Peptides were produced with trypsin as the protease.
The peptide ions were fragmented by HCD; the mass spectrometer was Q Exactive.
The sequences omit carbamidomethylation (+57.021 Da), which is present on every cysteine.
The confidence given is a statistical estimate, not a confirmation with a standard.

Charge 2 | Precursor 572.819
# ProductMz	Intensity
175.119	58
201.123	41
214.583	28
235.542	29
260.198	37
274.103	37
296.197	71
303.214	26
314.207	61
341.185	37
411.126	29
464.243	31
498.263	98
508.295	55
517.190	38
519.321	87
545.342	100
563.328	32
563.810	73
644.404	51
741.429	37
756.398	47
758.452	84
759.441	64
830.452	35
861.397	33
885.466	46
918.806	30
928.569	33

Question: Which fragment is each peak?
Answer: y1 = 175.119; b3 = 274.103; y2 = 303.214; y9^2 = 508.295; y4 = 545.342; prec-H2O^2 = 563.810; y5 = 644.404; y6-NH3 = 741.429; y6 = 758.452; y8 = 928.569

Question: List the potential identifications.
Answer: ESGLNVEIKR
Est. probability: 99%
Other candidates: n/a